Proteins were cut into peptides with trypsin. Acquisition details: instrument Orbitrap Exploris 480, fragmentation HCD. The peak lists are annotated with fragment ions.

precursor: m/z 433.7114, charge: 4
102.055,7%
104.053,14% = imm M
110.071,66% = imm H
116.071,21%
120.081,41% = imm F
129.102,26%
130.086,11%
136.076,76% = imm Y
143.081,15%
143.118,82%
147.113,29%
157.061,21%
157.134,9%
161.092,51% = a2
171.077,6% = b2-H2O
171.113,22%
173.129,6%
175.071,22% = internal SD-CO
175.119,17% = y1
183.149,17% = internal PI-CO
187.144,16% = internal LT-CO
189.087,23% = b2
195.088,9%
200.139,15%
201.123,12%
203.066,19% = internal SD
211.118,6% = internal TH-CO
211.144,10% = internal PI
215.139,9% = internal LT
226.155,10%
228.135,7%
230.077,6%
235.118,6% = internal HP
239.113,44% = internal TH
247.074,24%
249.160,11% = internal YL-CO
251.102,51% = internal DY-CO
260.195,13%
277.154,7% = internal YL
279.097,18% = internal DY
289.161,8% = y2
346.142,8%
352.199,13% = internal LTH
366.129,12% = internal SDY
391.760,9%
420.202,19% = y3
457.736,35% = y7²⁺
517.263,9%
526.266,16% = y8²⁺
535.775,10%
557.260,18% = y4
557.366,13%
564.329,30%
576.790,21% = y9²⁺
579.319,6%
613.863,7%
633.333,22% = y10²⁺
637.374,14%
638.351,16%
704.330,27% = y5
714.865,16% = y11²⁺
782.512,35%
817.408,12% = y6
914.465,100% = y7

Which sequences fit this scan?
TSDYLTHPIFHMNR
Posterior probability: 0.99

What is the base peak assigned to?
m/z 914.465 is y7: the last 7 residues (PIFHMNR), charge 1+.